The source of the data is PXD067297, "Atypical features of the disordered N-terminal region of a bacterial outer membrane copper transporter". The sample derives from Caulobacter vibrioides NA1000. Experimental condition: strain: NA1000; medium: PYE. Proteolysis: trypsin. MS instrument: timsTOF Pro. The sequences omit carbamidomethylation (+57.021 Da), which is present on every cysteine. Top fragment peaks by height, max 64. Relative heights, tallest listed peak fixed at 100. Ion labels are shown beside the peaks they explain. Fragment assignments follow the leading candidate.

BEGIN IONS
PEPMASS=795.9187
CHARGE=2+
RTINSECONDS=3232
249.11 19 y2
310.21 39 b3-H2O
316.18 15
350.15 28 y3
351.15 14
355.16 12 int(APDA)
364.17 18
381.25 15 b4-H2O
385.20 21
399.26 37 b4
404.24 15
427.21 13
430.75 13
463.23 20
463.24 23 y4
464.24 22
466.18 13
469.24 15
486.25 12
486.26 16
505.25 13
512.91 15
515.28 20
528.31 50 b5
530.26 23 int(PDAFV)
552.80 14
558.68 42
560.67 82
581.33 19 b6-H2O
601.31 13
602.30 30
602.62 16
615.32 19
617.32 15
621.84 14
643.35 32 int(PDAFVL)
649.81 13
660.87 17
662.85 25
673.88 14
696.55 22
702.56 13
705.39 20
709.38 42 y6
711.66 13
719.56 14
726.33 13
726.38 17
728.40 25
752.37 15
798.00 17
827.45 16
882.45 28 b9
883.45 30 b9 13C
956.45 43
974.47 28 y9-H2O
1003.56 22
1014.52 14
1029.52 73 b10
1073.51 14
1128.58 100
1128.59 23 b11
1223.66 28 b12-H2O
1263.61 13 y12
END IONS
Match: LTIAEAPDAFVLTTE (very strong)
Molecular formula: C72H115N15O25; Calculated monoisotopic mass: 1589.8189 Da; Matched intensity: 37%; Backbone bonds with an ion: 8 of 14; Protein match: Aminopeptidase N (pepN, P37893); Organism: Caulobacter vibrioides; Measured neutral mass: 1589.823 Da; Termini: one end was not made by the enzyme